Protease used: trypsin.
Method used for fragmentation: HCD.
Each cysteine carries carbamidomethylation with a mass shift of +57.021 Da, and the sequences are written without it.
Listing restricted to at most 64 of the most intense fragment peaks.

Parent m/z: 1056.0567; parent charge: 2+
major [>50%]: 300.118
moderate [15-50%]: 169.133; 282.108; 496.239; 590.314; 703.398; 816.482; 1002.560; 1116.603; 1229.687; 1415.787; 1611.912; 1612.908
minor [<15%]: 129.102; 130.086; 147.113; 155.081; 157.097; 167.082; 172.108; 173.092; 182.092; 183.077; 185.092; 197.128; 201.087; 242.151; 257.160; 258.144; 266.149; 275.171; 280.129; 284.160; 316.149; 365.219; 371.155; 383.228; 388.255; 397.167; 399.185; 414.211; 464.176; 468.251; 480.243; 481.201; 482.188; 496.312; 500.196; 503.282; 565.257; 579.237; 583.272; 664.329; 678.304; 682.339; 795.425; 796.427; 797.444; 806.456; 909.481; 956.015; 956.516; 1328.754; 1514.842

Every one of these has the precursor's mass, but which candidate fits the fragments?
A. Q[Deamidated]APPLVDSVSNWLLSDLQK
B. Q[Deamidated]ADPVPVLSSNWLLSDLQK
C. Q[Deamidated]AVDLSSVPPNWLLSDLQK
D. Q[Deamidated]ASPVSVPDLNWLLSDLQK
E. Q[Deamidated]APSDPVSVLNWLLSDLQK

Q[Deamidated]APSDPVSVLNWLLSDLQK, labeled E. b and y ion matches: 11 for A, 11 for B, 11 for C, 12 for D and 18 for E.

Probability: 99%
Labelled peaks: 147.11 [y1 +K] | 275.17 [y2 +Q] | 388.26 [y3 +L] | 503.28 [y4 +D] | 590.31 [y5 +S] | 703.40 [y6 +L] | 816.48 [y7 +L] | 1002.56 [y8 +W] | 1116.60 [y9 +N] | 1229.69 [y10 +L] | 1328.75 [y11 +V] | 1415.79 [y12 +S] | 1514.84 [y13 +V] | 1611.91 [y14 +P] | 806.46 [y14++] | 956.02 [y17++ +PSD] | 201.09 [b2 +Q[Deamidated]A] | 500.20 [b5 +PSD] | 129.10 [y1-H2O] | 130.09 [y1-NH3] | 257.16 [y2-H2O] | 258.14 [y2-NH3] | 183.08 [b2-H2O] | 280.13 [b3-H2O] | 482.19 [b5-H2O] | 579.24 [b6-H2O] | 678.30 [b7-H2O] | 173.09 [a2] | 157.10 [int(PS-CO)] | 167.08 [int(PS-H2O)] | 169.13 [int(PV-CO)] | 185.09 [int(PS)] | 197.13 [int(PV)] | 242.15 [int(LQ)] | 266.15 [int(PVS-H2O)] | 282.11 [int(PSD-H2O)] | 284.16 [int(PVS)] | 300.12 [int(PSD)] | 316.15 [int(LSD)] | 371.16 [int(APSD)] | 383.23 [int(PVSV)] | 399.19 [int(SDPV)] | 414.21 [int(LNW)] | 496.24 [int(PSDPV)] | 496.31 [int(PVSVL)] | 583.27 [int(PSDPVS)] | 956.52 [y17++ isotope] | 1612.91 [y14 isotope]